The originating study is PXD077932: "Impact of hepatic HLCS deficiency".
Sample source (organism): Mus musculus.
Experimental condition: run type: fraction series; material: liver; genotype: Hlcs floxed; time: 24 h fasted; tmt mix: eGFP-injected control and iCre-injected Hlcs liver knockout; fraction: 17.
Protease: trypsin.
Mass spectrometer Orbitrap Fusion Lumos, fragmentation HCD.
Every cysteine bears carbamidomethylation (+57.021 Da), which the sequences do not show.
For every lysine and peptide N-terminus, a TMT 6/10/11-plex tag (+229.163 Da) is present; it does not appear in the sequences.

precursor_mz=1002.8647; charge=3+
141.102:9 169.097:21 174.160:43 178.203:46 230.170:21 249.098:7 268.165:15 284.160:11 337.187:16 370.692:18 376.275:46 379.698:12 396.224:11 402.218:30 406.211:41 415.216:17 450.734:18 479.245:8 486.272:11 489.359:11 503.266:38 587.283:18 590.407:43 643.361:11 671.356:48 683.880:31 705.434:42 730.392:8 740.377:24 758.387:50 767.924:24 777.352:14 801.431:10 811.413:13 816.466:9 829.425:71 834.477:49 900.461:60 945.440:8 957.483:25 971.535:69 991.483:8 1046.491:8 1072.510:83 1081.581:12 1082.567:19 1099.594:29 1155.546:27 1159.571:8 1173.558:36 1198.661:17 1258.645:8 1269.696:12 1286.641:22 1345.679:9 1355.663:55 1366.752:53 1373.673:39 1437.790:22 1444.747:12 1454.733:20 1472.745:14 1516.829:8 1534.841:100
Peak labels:
| m/z | ion |
|---|---|
| 141.102 | int. PA-CO |
| 169.097 | int. PA |
| 230.170 | intact tag |
| 268.165 | int. VPA |
| 284.160 | int. SVP |
| 337.187 | int. PAPA |
| 376.275 | y1 |
| 396.224 | int. PAVQ |
| 402.218 | b2 |
| 486.272 | y6 2+ |
| 489.359 | y2 |
| 503.266 | b3 |
| 590.407 | y3 |
| 643.361 | a5 |
| 671.356 | b5 |
| 683.880 | y10 2+ |
| 705.434 | y4 |
| 730.392 | a6 |
| 740.377 | b6-H2O |
| 758.387 | b6 |
| 767.924 | y12 2+ |
| 801.431 | a7 |
| 811.413 | b7-H2O |
| 816.466 | y5-H2O |
| 829.425 | b7 |
| 834.477 | y5 |
| 900.461 | b8 |
| 957.483 | b9 |
| 971.535 | y6 |
| 1072.510 | b10 |
| 1081.581 | y7-H2O |
| 1082.567 | y7-NH3 |
| 1099.594 | y7 |
| 1155.546 | b11-H2O |
| 1173.558 | b11 |
| 1198.661 | y8 |
| 1258.645 | a12 |
| 1269.696 | y9 |
| 1286.641 | b12 |
| 1345.679 | a13 |
| 1355.663 | b13-H2O |
| 1366.752 | y10 |
| 1373.673 | b13 |
| 1437.790 | y11 |
| 1444.747 | a14 |
| 1454.733 | b14-H2O |
| 1472.745 | b14 |
| 1516.829 | y12-H2O |
| 1534.841 | y12 |
Leading candidate: GDTPASAAGDTLSVPAPAVQHEDTIK (0.99)
Mods: only the fixed ones
Monoisotopic mass: 3005.5711 Da
Intensity explained: 84%
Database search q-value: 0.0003
Measured neutral mass: 3005.572 Da
Stretches of unproven order: G1-D2, P4-A5